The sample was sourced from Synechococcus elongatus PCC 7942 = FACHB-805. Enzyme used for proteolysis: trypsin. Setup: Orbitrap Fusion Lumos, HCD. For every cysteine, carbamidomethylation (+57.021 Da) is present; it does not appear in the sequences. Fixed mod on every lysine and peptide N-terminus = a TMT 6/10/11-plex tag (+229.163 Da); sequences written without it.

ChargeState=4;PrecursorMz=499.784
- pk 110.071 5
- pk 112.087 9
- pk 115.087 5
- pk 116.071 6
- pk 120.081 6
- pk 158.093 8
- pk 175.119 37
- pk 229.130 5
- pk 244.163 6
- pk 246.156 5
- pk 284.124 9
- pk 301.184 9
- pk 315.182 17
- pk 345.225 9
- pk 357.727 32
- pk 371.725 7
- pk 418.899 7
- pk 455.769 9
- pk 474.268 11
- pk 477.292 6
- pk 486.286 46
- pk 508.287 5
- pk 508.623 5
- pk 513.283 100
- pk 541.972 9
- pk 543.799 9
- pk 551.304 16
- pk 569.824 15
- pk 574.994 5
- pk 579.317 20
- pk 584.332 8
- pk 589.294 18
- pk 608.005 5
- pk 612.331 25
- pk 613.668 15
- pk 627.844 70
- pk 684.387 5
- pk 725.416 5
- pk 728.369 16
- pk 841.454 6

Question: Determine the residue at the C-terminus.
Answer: R (arginine).

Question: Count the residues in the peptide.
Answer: Its length is 15 residues.

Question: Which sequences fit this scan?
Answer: RENLPADLIRDEVAR - 99%

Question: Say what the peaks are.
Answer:
* 513.283 = b7(2+)
* 627.844 = y11(2+)
* 486.286 = y8(2+)
* 175.119 = y1
* 612.331 = b3-17
* 579.317 = y10(2+)
* 589.294 = y5
* 315.182 = b3(2+)
* 728.369 = y6-17
* 551.304 = b12(3+)
* 569.824 = b8(2+)
* 474.268 = y4
* 284.124 = int(PAD)
* 345.225 = y3
* 455.769 = b6(2+)
* 543.799 = y9(2+)
* 112.087 = immonium R-17
* 584.332 = b13(3+)
* 158.093 = y1-17
* 418.899 = y11(3+)
* 371.725 = b4(2+)
* 841.454 = y7-17
* 508.623 = b11(3+) 13C
* 229.130 = y2-17
* 508.287 = b11(3+)
* 725.416 = b4-17
* 246.156 = y2
* 608.005 = b14(3+)
* 684.387 = y12(2+)

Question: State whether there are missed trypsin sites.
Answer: Yes, 2: after R1 and R10.

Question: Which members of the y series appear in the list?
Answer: y1, y2, y3, y4, y5, y8, y9, y10, y11 and y12.